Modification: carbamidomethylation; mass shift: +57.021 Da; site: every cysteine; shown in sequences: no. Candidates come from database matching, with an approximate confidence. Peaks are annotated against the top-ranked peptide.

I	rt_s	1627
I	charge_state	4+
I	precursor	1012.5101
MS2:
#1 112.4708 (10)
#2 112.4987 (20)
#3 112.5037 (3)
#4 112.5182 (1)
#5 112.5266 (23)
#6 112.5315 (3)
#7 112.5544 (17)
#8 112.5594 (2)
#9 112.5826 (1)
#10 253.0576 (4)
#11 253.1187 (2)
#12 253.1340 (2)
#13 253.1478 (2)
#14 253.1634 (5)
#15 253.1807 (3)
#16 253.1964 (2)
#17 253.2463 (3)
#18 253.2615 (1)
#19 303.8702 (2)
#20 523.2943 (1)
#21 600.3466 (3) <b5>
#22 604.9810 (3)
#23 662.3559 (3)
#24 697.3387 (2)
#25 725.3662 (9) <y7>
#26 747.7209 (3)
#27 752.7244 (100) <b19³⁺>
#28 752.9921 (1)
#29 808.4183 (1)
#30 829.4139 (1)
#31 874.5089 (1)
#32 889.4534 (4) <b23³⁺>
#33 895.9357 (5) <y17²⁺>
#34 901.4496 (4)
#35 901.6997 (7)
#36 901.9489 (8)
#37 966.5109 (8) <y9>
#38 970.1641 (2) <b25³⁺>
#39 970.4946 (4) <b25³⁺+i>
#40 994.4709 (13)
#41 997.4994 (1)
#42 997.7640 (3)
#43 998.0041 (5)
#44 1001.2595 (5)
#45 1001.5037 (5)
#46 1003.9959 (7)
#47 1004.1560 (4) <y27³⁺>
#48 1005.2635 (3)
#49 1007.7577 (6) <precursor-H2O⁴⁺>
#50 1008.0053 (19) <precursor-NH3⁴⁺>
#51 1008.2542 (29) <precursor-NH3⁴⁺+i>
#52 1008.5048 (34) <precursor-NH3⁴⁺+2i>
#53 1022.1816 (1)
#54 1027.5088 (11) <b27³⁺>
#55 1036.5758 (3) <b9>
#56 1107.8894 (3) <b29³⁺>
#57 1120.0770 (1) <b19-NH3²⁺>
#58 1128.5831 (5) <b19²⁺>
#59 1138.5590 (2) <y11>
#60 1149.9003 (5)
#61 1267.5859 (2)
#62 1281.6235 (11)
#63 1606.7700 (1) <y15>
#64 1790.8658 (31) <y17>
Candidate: VKTDRPLPENPYHSRPRPDPSPEIEGDLQPATHGSR at M+1
Probability: 85%
Modified residues: none
Formula: C174H273N55O57
Explained intensity: 58%
Bond coverage: 8 of 35
Neutral mass: 4046.011 Da (M+1 peak)
Residues whose order the peaks leave open: V1-R5, P6-E9, N10-D19, P20-S21, P22-E23, I24-E25, G26-D27, L28-Q29, P30-R36

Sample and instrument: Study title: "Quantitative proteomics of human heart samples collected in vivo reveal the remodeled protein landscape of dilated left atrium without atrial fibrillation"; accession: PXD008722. The sample is from Homo sapiens. Enzyme: trypsin. Fragment spectra were generated by HCD and measured on Q Exactive.